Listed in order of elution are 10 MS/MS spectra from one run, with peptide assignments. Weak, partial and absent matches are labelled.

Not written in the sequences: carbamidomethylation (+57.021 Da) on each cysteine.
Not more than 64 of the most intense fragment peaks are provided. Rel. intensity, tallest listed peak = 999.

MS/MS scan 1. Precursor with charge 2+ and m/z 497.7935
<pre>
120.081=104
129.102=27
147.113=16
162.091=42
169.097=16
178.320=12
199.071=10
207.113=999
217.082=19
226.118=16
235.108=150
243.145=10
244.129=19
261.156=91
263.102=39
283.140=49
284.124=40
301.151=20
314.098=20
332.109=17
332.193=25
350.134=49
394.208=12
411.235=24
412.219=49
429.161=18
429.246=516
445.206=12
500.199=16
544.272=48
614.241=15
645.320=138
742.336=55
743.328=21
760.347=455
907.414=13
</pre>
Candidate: AIIAIHNSR [about even]
Neutral mass: 993.572 Da
Fragment ions: -
Apparently also in the isolation window: SFDTDPANK (2+, m/z 497.73): 147.11: y1+, 235.11: b2+, 261.16: y2+, 332.19: y3+, 350.13: b3+, 429.25: y4+, 544.27: y5+, 645.32: y6+, 760.35: y7+, 907.41: y8+

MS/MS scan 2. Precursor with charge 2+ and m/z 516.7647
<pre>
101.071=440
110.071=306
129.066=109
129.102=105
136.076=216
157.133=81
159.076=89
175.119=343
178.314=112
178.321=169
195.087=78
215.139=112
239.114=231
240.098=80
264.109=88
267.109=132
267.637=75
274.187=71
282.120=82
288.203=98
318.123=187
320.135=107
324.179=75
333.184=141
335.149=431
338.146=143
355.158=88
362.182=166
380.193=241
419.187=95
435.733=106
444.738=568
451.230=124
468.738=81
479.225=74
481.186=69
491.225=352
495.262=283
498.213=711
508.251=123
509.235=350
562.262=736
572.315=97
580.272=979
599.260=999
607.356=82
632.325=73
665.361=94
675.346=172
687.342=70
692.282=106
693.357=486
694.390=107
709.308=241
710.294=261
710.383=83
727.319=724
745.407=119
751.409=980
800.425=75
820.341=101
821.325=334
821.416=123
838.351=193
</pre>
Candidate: TGELDELQK [highly likely]
Mods: none
Monoisotopic mass: 1031.5135 Da
Share of listed intensity explained: 11%
Backbone bonds with an ion: 3 of 8
Neutral mass: 1031.515 Da
Order taken from the database: T1-G2, D5-K9
Fragment ions: 101.07: immonium Q, 129.10: y1-H2O+, 159.08: b2+, 498.21: b5-H2O+, 508.25: p-NH3++, 632.33: y5+, 745.41: y6+
Apparently also in the isolation window: EIHEALQQTYCR (3+, m/z 516.58): 175.12: y1+, 335.15: y2+, 380.19: b3+, 509.24: b4+, 580.27: b5+, 599.26: y4+, 693.36: b6+, 727.32: y5+, 821.42: b7+

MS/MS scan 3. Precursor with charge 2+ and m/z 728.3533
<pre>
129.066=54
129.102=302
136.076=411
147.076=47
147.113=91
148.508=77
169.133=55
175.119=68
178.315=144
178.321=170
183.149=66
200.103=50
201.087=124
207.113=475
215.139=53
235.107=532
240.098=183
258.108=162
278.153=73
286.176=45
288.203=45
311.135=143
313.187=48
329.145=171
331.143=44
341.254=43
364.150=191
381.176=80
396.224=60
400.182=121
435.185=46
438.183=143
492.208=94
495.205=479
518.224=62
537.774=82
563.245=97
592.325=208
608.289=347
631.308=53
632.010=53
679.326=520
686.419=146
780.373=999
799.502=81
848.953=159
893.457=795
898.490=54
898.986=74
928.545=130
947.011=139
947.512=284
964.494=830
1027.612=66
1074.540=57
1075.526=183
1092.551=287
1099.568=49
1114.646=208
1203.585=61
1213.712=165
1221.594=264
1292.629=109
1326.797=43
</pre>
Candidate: YAEQALTALGCMK [almost certain]
Mods: only the fixed ones
Monoisotopic mass: 1454.6898 Da
Share of listed intensity explained: 75%
Backbone bonds with an ion: 12 of 12
Neutral mass: 1454.692 Da
Order taken from the database: none
Fragment ions: 129.10: y1-H2O+, 136.08: immonium Y, 147.11: y1+, 200.10: int QA, 201.09: int AE, 207.11: a2+, 215.14: int LT, 235.11: b2+, 240.10: int EQ-H2O, 258.11: int EQ, 278.15: y2+, 286.18: int ALT, 311.14: int AEQ-H2O, 313.19: int QAL, 329.15: int AEQ, 331.14: int LGC, 364.15: b3+, 400.18: int AEQA, 438.18: y3+, 492.21: b4+, 495.21: y4+, 537.77: y10-H2O++, 563.25: b5+, 608.29: y5+, 679.33: y6+, 780.37: y7+, 893.46: y8+, 964.49: y9+, 1074.54: y10-H2O+, 1075.53: y10-NH3+, 1092.55: y10+, 1203.59: y11-H2O+, 1221.59: y11+, 1292.63: y12+

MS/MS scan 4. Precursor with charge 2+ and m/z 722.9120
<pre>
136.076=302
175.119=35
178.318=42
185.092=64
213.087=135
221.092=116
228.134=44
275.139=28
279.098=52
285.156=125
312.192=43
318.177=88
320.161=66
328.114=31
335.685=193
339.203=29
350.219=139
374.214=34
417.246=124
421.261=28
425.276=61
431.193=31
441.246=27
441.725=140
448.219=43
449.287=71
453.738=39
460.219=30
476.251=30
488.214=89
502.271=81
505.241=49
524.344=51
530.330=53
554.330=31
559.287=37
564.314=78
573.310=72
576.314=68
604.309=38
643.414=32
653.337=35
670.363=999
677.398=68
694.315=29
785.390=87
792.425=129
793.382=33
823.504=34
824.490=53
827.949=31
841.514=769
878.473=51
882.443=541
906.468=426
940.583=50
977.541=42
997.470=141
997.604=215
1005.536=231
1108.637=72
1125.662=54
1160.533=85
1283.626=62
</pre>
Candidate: YGVQGVPTLIVNGK [almost certain]
Mods: none
Monoisotopic mass: 1443.8086 Da
Share of listed intensity explained: 39%
Backbone bonds with an ion: 9 of 13
Neutral mass: 1443.809 Da
Order taken from the database: Y1-G2, P7-T8, N12-K14
Fragment ions: 136.08: immonium Y, 221.09: b2+, 285.16: int GVQ, 312.19: int PTL, 318.18: y3+, 320.16: b3+, 417.25: y4+, 421.26: y8++, 425.28: int PTLI, 431.19: b4-NH3+, 448.22: b4+, 488.21: b5-NH3+, 505.24: b5+, 524.34: int PTLIV, 530.33: y5+, 554.33: y11-H2O++, 576.31: a6+, 604.31: b6+, 643.41: y6+, 785.39: b8-NH3+, 823.50: y8-H2O+, 824.49: y8-NH3+, 841.51: y8+, 940.58: y9+, 997.60: y10+, 1108.64: y11-NH3+, 1125.66: y11+
Apparently also in the isolation window: VLHVDLDNVYDPDPAQQAR (3+, m/z 722.36): 175.12: y1+, 350.22: b3+, 374.21: y3+, 449.29: b4+, 502.27: y4+, 564.31: b5+, 573.31: y5+, 670.36: y6+, 677.40: b6+, 792.43: b7+, 882.44: y8+, 906.47: b8+, 997.47: y9+, 1005.54: b9+, 1160.53: y10+, 1283.63: b11+

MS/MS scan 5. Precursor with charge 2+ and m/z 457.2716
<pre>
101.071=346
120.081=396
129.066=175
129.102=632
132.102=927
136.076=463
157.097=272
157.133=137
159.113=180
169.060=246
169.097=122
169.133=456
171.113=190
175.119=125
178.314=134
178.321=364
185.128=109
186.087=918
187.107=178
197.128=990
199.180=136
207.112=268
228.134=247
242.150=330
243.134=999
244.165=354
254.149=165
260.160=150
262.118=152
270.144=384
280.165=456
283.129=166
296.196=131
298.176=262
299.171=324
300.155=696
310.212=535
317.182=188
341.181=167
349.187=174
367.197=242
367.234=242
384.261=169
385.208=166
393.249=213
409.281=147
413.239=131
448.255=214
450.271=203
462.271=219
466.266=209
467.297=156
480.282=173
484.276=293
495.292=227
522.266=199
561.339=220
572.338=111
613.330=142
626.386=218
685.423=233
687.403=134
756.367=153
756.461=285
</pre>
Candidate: VSTPVLGQL [almost certain]
Mods: none
Monoisotopic mass: 912.5280 Da
Share of listed intensity explained: 43%
Backbone bonds with an ion: 7 of 8
Neutral mass: 912.529 Da
Order taken from the database: V1-S2
Fragment ions: 101.07: immonium Q, 132.10: y1+, 159.11: a2+, 169.10: b2-H2O+, 187.11: b2+, 242.15: y2-H2O+, 243.13: y2-NH3+, 260.16: y2+, 270.14: b3-H2O+, 280.17: int TPV-H2O, 298.18: int TPV, 299.17: y3-H2O+, 300.16: y3-NH3+, 310.21: int PVL, 317.18: y3+, 367.20: b4-H2O+, 367.23: int PVLG, 385.21: b4+, 413.24: y4-NH3+, 466.27: b5-H2O+, 484.28: b5+, 495.29: int PVLGQ, 626.39: y6+

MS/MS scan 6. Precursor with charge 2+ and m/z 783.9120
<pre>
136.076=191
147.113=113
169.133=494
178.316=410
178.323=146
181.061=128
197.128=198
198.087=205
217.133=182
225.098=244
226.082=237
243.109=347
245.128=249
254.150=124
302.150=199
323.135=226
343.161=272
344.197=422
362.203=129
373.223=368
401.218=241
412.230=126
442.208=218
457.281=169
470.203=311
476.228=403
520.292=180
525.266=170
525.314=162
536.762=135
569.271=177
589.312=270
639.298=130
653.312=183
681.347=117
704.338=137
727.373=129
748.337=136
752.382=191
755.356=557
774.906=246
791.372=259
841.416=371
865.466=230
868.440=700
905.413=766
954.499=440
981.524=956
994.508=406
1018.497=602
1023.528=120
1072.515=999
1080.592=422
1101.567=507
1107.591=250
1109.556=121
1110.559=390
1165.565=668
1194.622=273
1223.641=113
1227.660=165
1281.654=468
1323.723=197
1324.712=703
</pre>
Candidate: QNPFVIITEYNTK [almost certain]
Mods: none
Monoisotopic mass: 1565.8090 Da
Share of listed intensity explained: 33%
Backbone bonds with an ion: 9 of 12
Neutral mass: 1565.809 Da
Order taken from the database: Q1-N2, T8-E9, N11-T12
Fragment ions: 136.08: immonium Y, 147.11: y1+, 225.10: b2-H2O+, 226.08: b2-NH3+, 243.11: b2+, 323.14: b3-NH3+, 344.20: y3-H2O+, 362.20: y3+, 457.28: int PFVI, 470.20: b4-NH3+, 525.27: y4+, 569.27: b5-NH3+, 755.36: y6+, 774.91: p-H2O++, 868.44: y7+, 981.52: y8+, 1080.59: y9+, 1227.66: y10+, 1324.71: y11+

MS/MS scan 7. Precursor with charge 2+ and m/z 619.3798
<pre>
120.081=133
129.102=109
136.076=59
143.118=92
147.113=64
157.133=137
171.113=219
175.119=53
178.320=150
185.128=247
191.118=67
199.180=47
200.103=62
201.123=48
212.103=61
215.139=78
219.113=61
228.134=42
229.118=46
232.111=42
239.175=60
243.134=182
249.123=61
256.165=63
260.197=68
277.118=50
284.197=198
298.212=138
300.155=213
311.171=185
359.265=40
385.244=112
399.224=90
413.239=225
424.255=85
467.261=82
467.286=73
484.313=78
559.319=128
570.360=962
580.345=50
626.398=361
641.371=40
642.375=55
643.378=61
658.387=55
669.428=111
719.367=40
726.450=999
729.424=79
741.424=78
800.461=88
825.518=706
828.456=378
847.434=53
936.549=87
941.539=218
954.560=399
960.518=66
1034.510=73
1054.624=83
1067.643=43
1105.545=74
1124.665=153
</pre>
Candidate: LGLEVGVPNVLK [almost certain]
Mods: none
Monoisotopic mass: 1236.7442 Da
Share of listed intensity explained: 61%
Backbone bonds with an ion: 10 of 11
Neutral mass: 1236.745 Da
Order taken from the database: P8-N9
Fragment ions: 129.10: y1-H2O+, 143.12: a2+, 147.11: y1+, 171.11: b2+, 201.12: int EV-CO, 212.10: int PN, 215.14: int LE-CO, 229.12: int EV, 243.13: int LE, 256.17: int VGV, 260.20: y2+, 284.20: b3+, 300.16: int GLE, 311.17: int VPN, 359.27: y3+, 385.24: a4+, 399.22: int GLEV, 413.24: b4+, 424.26: int PNVL, 570.36: y5+, 669.43: y6+, 726.45: y7+, 825.52: y8+, 936.55: y9-H2O+, 954.56: y9+, 1067.64: y10+, 1124.67: y11+
Apparently also in the isolation window: LALLSDPVALAR (2+, m/z 619.88): 175.12: y1+, 185.13: b2+, 298.21: b3+, 626.40: y6+, 741.42: y7+, 828.46: y8+, 941.54: y9+, 1054.62: y10+

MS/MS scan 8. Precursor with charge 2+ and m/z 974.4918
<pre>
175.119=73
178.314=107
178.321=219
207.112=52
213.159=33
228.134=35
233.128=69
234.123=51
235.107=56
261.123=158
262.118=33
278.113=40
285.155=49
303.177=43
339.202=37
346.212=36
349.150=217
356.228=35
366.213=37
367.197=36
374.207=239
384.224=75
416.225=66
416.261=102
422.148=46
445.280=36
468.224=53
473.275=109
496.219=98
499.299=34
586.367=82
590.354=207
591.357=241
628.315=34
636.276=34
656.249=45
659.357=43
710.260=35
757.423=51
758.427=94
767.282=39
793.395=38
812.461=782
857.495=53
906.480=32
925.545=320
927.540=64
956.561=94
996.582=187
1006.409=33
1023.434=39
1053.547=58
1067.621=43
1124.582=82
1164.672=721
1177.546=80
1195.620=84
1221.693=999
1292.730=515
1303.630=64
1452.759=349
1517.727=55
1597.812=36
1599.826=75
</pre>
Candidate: AYNFCAGPAALPEAVLQR [almost certain]
Mods: only the fixed ones
Monoisotopic mass: 1946.9673 Da
Share of listed intensity explained: 65%
Backbone bonds with an ion: 14 of 17
Neutral mass: 1946.969 Da
Order taken from the database: A1-Y2, P12-E13, A14-V15
Fragment ions: 175.12: y1+, 207.11: a2+, 213.16: int VL, 234.12: int NF-CO, 235.11: b2+, 262.12: int NF, 278.11: int YN, 303.18: y2+, 349.15: b3+, 416.26: y3+, 422.15: int NFC, 468.22: a4+, 496.22: b4+, 586.37: y5+, 656.25: b5+, 710.26: b6-NH3+, 767.28: b7-NH3+, 812.46: y7+, 925.55: y8+, 996.58: y9+, 1006.41: b10-NH3+, 1023.43: b10+, 1067.62: y10+, 1164.67: y11+, 1221.69: y12+, 1292.73: y13+, 1452.76: y14+, 1599.83: y15+

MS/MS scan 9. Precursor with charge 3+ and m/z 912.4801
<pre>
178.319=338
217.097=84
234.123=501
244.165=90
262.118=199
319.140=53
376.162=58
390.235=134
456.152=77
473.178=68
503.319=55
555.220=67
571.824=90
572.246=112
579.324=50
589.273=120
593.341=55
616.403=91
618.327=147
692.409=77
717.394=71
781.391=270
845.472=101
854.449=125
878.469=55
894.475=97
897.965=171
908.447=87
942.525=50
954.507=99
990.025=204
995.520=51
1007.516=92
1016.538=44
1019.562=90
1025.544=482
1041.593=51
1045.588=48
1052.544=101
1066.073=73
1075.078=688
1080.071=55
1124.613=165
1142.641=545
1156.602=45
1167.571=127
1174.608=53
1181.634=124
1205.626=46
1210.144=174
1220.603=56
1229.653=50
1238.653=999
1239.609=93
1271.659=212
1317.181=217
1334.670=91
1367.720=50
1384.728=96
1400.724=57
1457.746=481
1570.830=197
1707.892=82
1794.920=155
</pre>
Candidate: VLTGLTTQQVDDLIADGTIYGGM(+15.99)LPK [highly likely]
Mods: oxidation on M23
Monoisotopic mass: 2734.4099 Da
Share of listed intensity explained: 14%
Backbone bonds with an ion: 10 of 25
Neutral mass: 2734.418 Da
Order taken from the database: V1-Q9, D11-L13, I14-A15, G21-L24, P25-K26
Fragment ions: 244.17: y2+, 618.33: y6+, 717.39: y7-CH4SO+, 781.39: y7+, 894.48: y8+, 942.53: b9+, 995.52: y9+, 1041.59: b10+, 1052.54: y10+, 1167.57: y11+, 1174.61: y12-CH4SO+, 1220.60: y12-H2O+, 1334.67: y13-NH3+, 1384.73: b13+
Apparently also in the isolation window: NFGGNVVAAISHLGEEPSINDLIGSVK (3+, m/z 913.14): 262.12: b2+, 319.14: b3+, 376.16: b4+, 390.24: y4+, 503.32: y5+, 589.27: b6+, 616.40: y6+, 845.47: y8+, 1045.59: y10+, 1142.64: y11+, 1400.72: y13+, 1457.75: y14+, 1570.83: y15+, 1707.89: y16+, 1794.92: y17+

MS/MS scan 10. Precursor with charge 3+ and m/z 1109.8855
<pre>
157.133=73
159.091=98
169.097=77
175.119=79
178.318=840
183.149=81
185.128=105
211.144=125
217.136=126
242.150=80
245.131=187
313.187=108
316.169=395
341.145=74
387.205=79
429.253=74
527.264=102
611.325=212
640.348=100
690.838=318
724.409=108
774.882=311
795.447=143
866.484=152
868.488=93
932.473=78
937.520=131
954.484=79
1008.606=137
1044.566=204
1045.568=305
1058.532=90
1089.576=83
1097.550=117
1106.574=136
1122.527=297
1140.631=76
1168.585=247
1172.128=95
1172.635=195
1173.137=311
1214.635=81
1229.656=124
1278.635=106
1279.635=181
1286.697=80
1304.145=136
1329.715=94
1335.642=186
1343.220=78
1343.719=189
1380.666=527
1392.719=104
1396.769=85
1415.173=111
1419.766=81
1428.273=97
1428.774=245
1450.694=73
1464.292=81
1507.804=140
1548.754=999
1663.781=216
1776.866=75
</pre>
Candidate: MLALAGTPLGM(+15.99)NFAFLDPAPDACAAALGEHLR [almost certain]
Mods: oxidation on M11
Monoisotopic mass: 3326.6250 Da
Share of listed intensity explained: 50%
Backbone bonds with an ion: 17 of 31
Neutral mass: 3326.635 Da
Order taken from the database: M1-L2, A5-T7, P8-L9, G10-F15, P18-A19, P20-D21, G28-L31
Fragment ions: 157.13: int LA-CO, 169.10: int PA, 175.12: y1+, 183.15: int PL-CO, 185.13: int LA, 211.14: int PL, 217.14: a2+, 242.15: int LAG, 245.13: b2+, 313.19: int ALAG, 316.17: b3+, 429.25: b4+, 611.33: y5+, 640.35: b7-H2O+, 690.84: y13++, 724.41: y6+, 774.88: y15++, 795.45: y7+, 866.48: y8+, 868.49: b9+, 937.52: y9+, 1097.55: y10+, 1168.59: y11+, 1335.64: y25++, 1380.67: y13+, 1548.75: y15+, 1663.78: y16+, 1776.87: y17+

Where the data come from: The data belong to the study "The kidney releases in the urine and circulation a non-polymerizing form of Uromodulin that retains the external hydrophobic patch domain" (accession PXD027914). Sample conditions: organism: Homo sapiens; method: Orbitrap Fusion Lumos, trypsin digest, EThcD. Proteolysis was carried out with trypsin. The data were collected using HCD fragmentation.